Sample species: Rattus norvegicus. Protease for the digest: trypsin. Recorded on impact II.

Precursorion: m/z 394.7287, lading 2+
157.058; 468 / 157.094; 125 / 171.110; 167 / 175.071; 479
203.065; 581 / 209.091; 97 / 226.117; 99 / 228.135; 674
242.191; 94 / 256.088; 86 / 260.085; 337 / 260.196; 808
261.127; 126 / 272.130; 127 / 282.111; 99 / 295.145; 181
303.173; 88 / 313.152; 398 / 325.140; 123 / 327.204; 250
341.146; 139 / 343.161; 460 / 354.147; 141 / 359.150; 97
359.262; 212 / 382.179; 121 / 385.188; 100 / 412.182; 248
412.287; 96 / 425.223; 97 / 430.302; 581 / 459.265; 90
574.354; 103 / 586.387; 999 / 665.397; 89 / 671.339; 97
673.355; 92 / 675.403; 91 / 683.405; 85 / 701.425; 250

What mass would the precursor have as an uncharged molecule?
787.443 Da. Working: subtract the proton mass 1.00728 from the m/z, then multiply by 2.

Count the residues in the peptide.
Residue count: 8.

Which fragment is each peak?
m/z 157.094: GV internal
m/z 171.110: VA internal
m/z 175.071: a2+
m/z 203.065: b2+
m/z 260.085: b3+
m/z 260.196: y2+
m/z 341.146: b4-H2O+
m/z 343.161: DGVA internal
m/z 359.150: b4+
m/z 359.262: y3+
m/z 412.182: b5-H2O+
m/z 412.287: y4-H2O+
m/z 430.302: y4+
m/z 586.387: y6+
m/z 683.405: y7-H2O+
m/z 701.425: y7+

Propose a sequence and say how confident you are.
SDGVAVLK (confidence 99%)

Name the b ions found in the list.
b2, b3 and b4.

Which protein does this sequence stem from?
60 kDa heat shock protein, mitochondrial (Hspd1, P63039), residues 398 to 405.

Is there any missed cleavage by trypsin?
None.

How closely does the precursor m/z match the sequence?
We calculate m/z 394.7293, so the error is -1.4 ppm.